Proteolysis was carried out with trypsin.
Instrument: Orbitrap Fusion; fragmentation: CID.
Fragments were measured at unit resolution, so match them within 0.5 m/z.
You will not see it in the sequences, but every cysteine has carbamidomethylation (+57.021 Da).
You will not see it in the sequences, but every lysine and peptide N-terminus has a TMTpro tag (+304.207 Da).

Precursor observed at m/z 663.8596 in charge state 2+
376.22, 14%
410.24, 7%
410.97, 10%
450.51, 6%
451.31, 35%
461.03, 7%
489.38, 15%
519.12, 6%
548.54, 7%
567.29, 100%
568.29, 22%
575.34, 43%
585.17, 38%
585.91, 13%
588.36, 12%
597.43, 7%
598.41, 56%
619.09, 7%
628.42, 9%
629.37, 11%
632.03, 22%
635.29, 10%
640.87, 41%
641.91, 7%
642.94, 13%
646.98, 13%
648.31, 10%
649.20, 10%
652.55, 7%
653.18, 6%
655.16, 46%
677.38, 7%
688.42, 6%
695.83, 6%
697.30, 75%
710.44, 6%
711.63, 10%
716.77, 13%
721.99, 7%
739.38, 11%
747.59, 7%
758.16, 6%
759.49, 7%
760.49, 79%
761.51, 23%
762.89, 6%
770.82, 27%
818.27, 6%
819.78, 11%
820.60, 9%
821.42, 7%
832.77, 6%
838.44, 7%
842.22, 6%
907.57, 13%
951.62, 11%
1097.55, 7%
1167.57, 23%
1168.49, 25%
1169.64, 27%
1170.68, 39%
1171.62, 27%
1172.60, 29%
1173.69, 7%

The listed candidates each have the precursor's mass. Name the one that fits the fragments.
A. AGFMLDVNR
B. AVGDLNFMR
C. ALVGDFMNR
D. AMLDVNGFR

C fits best. Tally of matched b and y ions: 4 for A, 5 for B, 9 for C and 4 for D.

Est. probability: 0.95
Peak annotations:
m/z 376.22: b1
m/z 489.38: b2
m/z 567.29: y4
m/z 568.29: y4 iso1
m/z 588.36: b3
m/z 655.16: parent-H2O 2+
m/z 739.38: y6
m/z 760.49: b5
m/z 761.51: b5 iso1
m/z 838.44: y7
m/z 907.57: b6
m/z 951.62: y8